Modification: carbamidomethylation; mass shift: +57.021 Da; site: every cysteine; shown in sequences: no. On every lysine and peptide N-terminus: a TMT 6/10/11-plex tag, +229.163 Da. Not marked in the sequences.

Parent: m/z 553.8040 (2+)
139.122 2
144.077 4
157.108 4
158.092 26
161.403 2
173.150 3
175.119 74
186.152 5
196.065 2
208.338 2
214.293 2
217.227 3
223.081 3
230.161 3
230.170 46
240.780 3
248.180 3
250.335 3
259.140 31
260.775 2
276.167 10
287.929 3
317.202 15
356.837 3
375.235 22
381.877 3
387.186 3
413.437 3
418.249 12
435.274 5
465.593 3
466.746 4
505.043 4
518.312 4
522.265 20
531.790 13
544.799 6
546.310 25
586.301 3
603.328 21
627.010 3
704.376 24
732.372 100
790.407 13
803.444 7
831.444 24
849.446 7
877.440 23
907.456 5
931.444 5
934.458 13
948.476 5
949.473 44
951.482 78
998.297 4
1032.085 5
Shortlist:
1) STQGEVTR	very high, 99%
PTMs: only the fixed ones
Molecular formula: C42[13C]4H80N13[15N]O17
Calculated monoisotopic mass: 1105.5930 Da
Mass error: +0.4 ppm
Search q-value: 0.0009
Protein match: Intercellular adhesion molecule 1 (ICAM1, P05362)
Taxon: Homo sapiens
Interpreted peaks: 157.108 y1-H2O, 158.092 y1-NH3, 175.119 y1, 230.170 intact tag, 259.140 y2-NH3, 276.167 y2, 317.202 b1, 375.235 y3, 387.186 int(GEVT), 418.249 b2, 518.312 a3, 544.799 parent-H2O 2+, 546.310 b3, 586.301 b4-NH3, 603.328 b4, 704.376 a5, 732.372 b5, 790.407 y7, 803.444 a6, 831.444 b6

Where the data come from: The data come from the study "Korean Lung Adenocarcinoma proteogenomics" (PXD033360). Sample source (organism): Homo sapiens. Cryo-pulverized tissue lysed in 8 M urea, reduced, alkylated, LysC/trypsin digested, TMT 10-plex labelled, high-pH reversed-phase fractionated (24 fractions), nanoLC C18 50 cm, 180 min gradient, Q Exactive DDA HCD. Sample conditions: material: lung tissue; clinical group: never-smoker lung adenocarcinoma without EGFR or ALK alteration; extract: tryptic peptides, high-pH reversed-phase fraction, global proteome; fraction: 12. The protease used was trypsin. Instrument and fragmentation method: Q Exactive, HCD.